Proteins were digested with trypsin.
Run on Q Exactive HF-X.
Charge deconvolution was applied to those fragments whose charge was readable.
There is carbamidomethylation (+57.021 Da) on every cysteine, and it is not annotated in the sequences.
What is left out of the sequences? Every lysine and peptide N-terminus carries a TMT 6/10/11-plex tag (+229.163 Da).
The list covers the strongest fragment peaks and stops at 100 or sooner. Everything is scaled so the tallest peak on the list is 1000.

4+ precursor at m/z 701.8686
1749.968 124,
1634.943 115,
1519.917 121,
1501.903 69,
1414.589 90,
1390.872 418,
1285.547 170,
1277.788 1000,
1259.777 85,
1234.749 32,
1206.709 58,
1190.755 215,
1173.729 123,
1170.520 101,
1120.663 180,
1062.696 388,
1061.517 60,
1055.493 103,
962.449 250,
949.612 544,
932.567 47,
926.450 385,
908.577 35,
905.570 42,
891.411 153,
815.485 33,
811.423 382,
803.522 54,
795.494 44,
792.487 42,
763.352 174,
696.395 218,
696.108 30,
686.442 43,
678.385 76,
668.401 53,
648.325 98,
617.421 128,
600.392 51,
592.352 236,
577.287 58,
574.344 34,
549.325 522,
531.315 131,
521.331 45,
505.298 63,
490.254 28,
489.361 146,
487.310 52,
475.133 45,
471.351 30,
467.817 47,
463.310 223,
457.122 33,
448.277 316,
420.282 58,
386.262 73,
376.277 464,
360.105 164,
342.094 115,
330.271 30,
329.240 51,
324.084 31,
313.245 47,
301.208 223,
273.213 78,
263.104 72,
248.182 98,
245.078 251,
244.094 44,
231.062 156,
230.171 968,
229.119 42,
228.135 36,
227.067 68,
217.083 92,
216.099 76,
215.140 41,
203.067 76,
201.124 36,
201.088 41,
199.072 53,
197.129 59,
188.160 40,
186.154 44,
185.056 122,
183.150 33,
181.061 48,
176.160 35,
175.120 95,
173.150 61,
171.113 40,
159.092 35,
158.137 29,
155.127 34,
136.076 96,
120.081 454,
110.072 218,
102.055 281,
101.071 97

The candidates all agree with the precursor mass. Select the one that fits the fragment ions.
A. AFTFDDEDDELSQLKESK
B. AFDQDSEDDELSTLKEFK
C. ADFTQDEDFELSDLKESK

A, AFTFDDEDDELSQLKESK.

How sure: confident, 99%
Fragment assignments:
| m/z | ion |
|---|---|
| 376.277 | y1 |
| 463.310 | y2 |
| 592.352 | y3 |
| 949.612 | y4 |
| 1062.696 | y5 |
| 1190.755 | y6 |
| 1277.788 | y7 |
| 1390.872 | y8 |
| 1519.917 | y9 |
| 1634.943 | y10 |
| 1749.968 | y11 |
| 301.208 | b1 |
| 448.277 | b2 |
| 549.325 | b3 |
| 696.395 | b4 |
| 811.423 | b5 |
| 926.450 | b6 |
| 1055.493 | b7 |
| 1170.520 | b8 |
| 1285.547 | b9 |
| 1414.589 | b10 |
| 574.344 | y3-H2O |
| 1173.729 | y6-NH3 |
| 1259.777 | y7-H2O |
| 1501.903 | y9-H2O |
| 531.315 | b3-H2O |
| 678.385 | b4-H2O |
| 273.213 | a1 |
| 420.282 | a2 |
| 521.331 | a3 |
| 668.401 | a4 |
| 199.072 | int ES-H2O |
| 201.124 | int LS |
| 203.067 | int DD-CO |
| 216.099 | int SQ |
| 217.083 | int ES |
| 227.067 | int DE-H2O |
| 231.062 | int DD |
| 245.078 | int DE |
| 263.104 | int FD |
| 342.094 | int DDE-H2O |
| 360.105 | int DDE |
| 471.351 | int LK |
| 475.133 | int DDED |
| 487.310 | int KE |
| 600.392 | int LKE |
| 686.442 | int SQLK |
| 101.071 | Imm-Q |
| 102.055 | Imm-E |
| 120.081 | Imm-F |
| 230.171 | cleaved tag |